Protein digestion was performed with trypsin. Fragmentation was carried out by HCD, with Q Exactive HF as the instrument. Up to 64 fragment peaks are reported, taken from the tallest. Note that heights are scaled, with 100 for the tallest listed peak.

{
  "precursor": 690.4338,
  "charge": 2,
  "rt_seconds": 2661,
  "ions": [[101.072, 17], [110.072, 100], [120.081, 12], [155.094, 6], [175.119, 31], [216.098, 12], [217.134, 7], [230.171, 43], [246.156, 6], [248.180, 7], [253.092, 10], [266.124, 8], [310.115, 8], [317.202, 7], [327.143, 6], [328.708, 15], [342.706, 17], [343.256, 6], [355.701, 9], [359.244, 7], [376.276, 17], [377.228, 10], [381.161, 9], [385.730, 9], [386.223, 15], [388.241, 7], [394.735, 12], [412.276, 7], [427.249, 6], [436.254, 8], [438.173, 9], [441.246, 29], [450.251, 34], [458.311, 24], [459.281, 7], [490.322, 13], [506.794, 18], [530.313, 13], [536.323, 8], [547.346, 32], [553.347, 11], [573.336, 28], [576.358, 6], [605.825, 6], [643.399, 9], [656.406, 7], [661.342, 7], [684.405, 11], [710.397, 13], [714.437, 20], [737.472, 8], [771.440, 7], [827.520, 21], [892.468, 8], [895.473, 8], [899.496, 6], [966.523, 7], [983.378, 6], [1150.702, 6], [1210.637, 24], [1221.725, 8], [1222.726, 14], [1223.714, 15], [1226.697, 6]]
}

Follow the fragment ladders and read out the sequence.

The precursor at m/z 690.4338 with charge 2+ has a neutral mass of 1378.853 Da.

y series read C-terminus first; origin at water plus a proton (19.018):
y1 175.119: +156.101 = R
y2 246.156: +71.037 = A
y3 359.244: +113.088 = L/I
y5 553.347: +194.103 = tentatively P + P
y7 737.472: +184.125 = a mass that would fit A + L/I
From the last y ion to the intact peptide (MH+): 642.39 = a stretch that the mass alone does not identify

In the b series, reading runs from the N-terminus and begins at a proton (1.007):
b1 317.202: +316.195 = S with the terminal +229.16
b2 388.241: +71.039 = A
b3 459.281: +71.040 = A
b4 530.313: +71.032 = A
b5 643.399: +113.086 = L/I
b6 714.437: +71.038 = A
b7 827.520: +113.083 = L/I

The steps fix (tmt)-SAAALAL[194.103]LAR, where a mass stands for residues that they leave open. Any L could be I.

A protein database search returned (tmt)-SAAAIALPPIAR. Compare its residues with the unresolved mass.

Gap 194.103 -> PP (194.106)
The peptide's calculated mass is 1378.850 Da.

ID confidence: high, 99%
Annotation: y1+ (175.12) | cleaved tag (230.17) | y2+ (246.16) | b1+ (317.20) | y3+ (359.24) | b2+ (388.24) | b3+ (459.28) | b4+ (530.31) | y5-NH3+ (536.32) | y5+ (553.35) | b5+ (643.40) | b6+ (714.44) | y7+ (737.47) | b7+ (827.52)
Another precursor seems to contribute: (tmt)-LFGHSQLLQSDDDIGDHQPFANAHDVLAR, charge 5, m/z 689.95; its peaks: y4+ (458.31) | b2+ (490.32) | b3+ (547.35) | y5+ (573.34) | b4+ (684.41) | y6+ (710.40) | b5+ (771.44) | y8+ (895.47) | b6+ (899.50) | y11+ (1210.64)